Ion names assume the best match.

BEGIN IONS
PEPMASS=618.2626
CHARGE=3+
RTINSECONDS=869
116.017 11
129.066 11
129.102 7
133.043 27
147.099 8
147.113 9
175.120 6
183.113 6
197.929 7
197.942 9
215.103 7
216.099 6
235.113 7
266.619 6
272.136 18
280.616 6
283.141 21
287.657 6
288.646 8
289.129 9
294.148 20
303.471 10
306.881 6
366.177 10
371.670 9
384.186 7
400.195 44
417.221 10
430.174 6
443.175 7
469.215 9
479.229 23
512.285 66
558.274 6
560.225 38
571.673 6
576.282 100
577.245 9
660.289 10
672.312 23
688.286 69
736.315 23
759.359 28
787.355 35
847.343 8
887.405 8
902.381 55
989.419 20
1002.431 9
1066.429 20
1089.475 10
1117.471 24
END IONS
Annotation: 576.282 [y5]; 688.286 [b5]; 512.285 [y5-64]; 902.381 [b7]; 400.195 [b3]; 560.225 [b4]; 787.355 [b6]; 759.359 [a6]; 133.043 [immonium C(cam)]; 1117.471 [b9]; 672.312 [y6-64]; 736.315 [y6]; 479.229 [y4]; 283.141 [int(PGQ)]; 1066.429 [y9]; 989.419 [b8]; 294.148 [y2]; 272.136 [b2]; 1089.475 [a9]; 660.289 [a5]; 147.113 [y1]; 1002.431 [y9-64]; 288.646 [y5^2]; 887.405 [y8-64]; 847.343 [y7-17]; 443.175 [b7-17^2]; 129.102 [y1-18]; 215.103 [int(VD)]; 430.174 [int(PGQM(+15.99))]; 280.616 [b4^2]; 216.099 [int(SQ)]
First choice: RDQC(+57.02)QVDSQC(+57.02)PGQM(+15.99)K (confidence 0.99)
Mods: carbamidomethylation on C4, carbamidomethylation on C10 and oxidation on M14
Molecular formula: C70H117N25O28S3
Mass error: -0.1 ppm
Explained intensity: 82%
Bonds covered: 12 of 14
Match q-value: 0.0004
Taxon: Homo sapiens
Neutral mass: 1851.766 Da
Residues whose order the peaks leave open: R1-D2, G12-Q13

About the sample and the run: Origin (species): Homo sapiens. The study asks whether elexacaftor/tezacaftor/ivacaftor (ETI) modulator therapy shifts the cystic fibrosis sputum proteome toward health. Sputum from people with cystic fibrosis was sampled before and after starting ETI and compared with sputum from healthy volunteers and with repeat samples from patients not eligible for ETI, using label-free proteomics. Sputum solubilised with DTT in PBS, centrifuged; RapiGest, iodoacetamide alkylation, trypsin digestion, Evotip C18 desalting; label-free nano-LC-MS/MS on Q Exactive HF, 35 min gradient, data-dependent top-16 HCD, positive mode. Recorded for this sample: material: sputum. Peptides were produced with trypsin as the protease. The spectra were recorded on Q Exactive HF.